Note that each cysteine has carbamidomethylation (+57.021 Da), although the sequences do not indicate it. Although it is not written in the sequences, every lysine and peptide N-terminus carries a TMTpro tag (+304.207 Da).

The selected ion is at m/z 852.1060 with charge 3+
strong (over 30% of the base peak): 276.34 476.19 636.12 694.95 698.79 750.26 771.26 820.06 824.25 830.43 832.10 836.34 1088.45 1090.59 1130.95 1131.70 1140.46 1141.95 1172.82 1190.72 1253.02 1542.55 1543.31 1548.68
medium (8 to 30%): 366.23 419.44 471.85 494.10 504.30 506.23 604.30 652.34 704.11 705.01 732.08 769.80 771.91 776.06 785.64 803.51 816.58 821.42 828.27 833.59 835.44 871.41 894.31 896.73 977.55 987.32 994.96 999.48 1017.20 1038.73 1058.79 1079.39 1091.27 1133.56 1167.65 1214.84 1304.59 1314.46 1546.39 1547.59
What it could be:
  AAGGAGAQVGGSISSGS[Formyl]SASSVTVTR [15%]
  AAGGAGAQVGGSISS[Formyl]GSSASSVTVTR [10%]
Same sequence; the site is what is uncertain.
Neutral mass: 2553.296 Da
Peak annotations under the best match:
- y(2), 276.34
- y(4), 476.19
- b(3), 504.30
- a(5), 604.30
- b(14)^2, 694.95
- b(17)^2, 824.25
- b(8)-17, 871.41
- b(19)-18^2, 894.31
- b(9), 987.32
- y(11), 1079.39
- b(24)-18^2, 1130.95
- b(24)^2, 1140.46
- b(25)^2, 1190.72

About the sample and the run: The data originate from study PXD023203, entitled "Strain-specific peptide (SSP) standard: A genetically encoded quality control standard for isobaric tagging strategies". The sample derives from Mus musculus. Recorded for this sample: material: liver; mixed channels: liver from 8 mouse strains (129S1/SvImJ, A/J, C57BL/6J, CAST/EiJ, NOD/ShiLtJ, NZO/HlLtJ, PWK/PhJ, WSB/EiJ). Cleavage enzyme: trypsin. Data were collected with CID fragmentation on Orbitrap Eclipse. Fragments were measured at unit resolution, so match them within 0.5 m/z.